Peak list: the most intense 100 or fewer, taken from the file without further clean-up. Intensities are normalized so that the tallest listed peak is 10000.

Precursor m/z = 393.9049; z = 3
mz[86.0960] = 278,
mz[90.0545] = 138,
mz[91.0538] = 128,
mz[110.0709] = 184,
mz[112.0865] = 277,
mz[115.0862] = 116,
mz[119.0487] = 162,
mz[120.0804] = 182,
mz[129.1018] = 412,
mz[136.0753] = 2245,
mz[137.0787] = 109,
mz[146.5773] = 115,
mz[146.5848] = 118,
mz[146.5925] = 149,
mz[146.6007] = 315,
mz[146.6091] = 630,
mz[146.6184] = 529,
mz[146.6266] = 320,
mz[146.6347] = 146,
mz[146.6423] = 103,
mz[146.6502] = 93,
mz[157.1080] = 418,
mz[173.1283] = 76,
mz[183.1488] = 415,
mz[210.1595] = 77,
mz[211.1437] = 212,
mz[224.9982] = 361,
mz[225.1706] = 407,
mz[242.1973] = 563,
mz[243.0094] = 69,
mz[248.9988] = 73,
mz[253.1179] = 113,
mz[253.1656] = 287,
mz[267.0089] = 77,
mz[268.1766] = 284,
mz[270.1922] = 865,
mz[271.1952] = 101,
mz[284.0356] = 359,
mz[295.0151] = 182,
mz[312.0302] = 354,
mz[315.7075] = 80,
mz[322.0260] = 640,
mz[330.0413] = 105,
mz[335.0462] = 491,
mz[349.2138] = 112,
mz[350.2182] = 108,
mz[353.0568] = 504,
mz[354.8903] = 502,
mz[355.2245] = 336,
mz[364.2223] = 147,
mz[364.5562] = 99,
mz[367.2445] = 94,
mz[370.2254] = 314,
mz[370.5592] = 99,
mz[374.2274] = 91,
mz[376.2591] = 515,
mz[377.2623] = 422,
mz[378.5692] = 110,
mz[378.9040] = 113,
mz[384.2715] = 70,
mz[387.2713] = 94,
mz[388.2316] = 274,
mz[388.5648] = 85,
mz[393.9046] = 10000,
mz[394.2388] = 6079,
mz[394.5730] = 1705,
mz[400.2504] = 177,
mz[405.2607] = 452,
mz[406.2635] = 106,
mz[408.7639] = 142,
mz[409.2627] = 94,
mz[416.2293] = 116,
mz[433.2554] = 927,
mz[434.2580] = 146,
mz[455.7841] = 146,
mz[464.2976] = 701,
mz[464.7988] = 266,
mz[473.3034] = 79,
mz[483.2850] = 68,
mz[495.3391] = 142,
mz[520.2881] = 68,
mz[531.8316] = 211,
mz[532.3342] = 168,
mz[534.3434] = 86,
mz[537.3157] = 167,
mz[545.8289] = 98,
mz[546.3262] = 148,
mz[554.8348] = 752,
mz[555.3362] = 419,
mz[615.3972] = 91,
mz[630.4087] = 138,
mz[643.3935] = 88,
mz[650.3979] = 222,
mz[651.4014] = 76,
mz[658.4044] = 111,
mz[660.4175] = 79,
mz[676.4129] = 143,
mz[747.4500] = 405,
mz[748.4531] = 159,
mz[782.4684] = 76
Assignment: RLYPLRKYA, confident
Modified residues: none
Calculated mass: 1178.6924 Da
Error: +0.4 ppm
Matched intensity: 66%
Backbone bonds with an ion: 7 of 8
Source protein: Large ribosomal subunit protein uL29 (RPL35, P42766)
Position in protein: 112-120
Identified fragments:
86.0960	Imm-L/I
90.0545	y1
112.0865	Imm-R-17
136.0753	Imm-Y
137.0787	Imm-Y 13C
242.1973	a2
253.1179	y2
253.1656	b2-17
270.1922	b2
271.1952	b2 13C
367.2445	int(PLR)
374.2274	y6^2
388.2316	prec-17^3
388.5648	prec-17^3 13C
393.9046	prec^3
394.2388	prec^3 13C
394.5730	prec^3 13C2
400.2504	b6^2
405.2607	a3
406.2635	a3 13C
416.2293	b3-17
433.2554	b3
434.2580	b3 13C
455.7841	b7-17^2
464.2976	b7^2
464.7988	b7^2 13C
495.3391	int(PLRK)
520.2881	y4-17
537.3157	y4
545.8289	b8^2
615.3972	a5
643.3935	b5
650.3979	y5
651.4014	y5 13C
658.4044	int(PLRKY)
747.4500	y6
748.4531	y6 13C
782.4684	b6-17

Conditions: The specimen is from Homo sapiens. Sample details: run type: fraction series; strain: SK-N-MC expressing HLA-A*02:01; material: cells; health: Ewing sarcoma; treatment: interferon gamma; dose: 100 IU/mL; time: 24 h; extract: HLA class I peptides (bb7.2 immunoprecipitation); fraction: 7. Protease digestion: not performed. Note that the data were acquired on Orbitrap Fusion with HCD fragmentation.